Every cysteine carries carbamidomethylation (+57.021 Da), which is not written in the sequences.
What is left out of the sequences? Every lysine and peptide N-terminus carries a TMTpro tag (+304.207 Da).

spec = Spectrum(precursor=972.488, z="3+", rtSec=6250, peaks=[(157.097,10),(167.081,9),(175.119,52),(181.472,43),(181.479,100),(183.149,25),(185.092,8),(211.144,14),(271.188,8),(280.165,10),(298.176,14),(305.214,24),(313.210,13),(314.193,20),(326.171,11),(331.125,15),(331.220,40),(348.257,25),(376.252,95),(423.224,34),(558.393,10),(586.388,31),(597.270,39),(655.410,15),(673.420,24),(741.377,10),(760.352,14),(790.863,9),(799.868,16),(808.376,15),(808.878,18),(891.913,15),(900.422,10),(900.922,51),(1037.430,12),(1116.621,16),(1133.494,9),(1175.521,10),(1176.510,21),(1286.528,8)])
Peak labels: 157.097 -> internal PS-CO | 167.081 -> internal PS-H2O | 175.119 -> y(1) | 183.149 -> internal PI-CO | 185.092 -> internal PS | 211.144 -> internal PI | 280.165 -> internal PIS-H2O | 298.176 -> internal PIS | 305.214 -> intact tag | 313.210 -> y(2)-H2O | 314.193 -> y(2)-NH3 | 326.171 -> internal PLN[Deamidated] | 331.125 -> internal SQD | 331.220 -> y(2) | 348.257 -> a(1) | 376.252 -> b(1) | 423.224 -> internal PPLN[Deamidated] | 558.393 -> a(3) | 586.388 -> b(3) | 597.270 -> y(11)^2 | 655.410 -> b(4)-H2O | 673.420 -> b(4) | 760.352 -> y(6) | 799.868 -> y(15)-NH3^2 | 808.376 -> y(15)^2 | 808.878 -> y(15)^2 isotope | 891.913 -> y(17)-NH3^2 | 900.422 -> y(17)^2 | 1116.621 -> b(8) | 1175.521 -> y(11)-H2O | 1176.510 -> y(11)-NH3
Putative IDs:
#1 APISLSQDPSPPLN[Deamidated]GSTTSCGPDRR	strong
PTMs: deamidation on N14 | Formula: C115[13C]7H200N34[15N]2O44S | Monoisotopic mass: 2914.4415 Da | Intensity explained: 73% | Bond coverage: 9 of 24 | Organism: Mus musculus

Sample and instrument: Species listed for the study: Homo sapiens and Mus musculus. Sample details: run type: fraction series; material: hippocampus; tmt channels: wild type and Crbn knockout mice (4 each); fraction: 4. The protein sample was treated with trypsin for digestion. Note that the data were acquired on Orbitrap Eclipse with HCD fragmentation.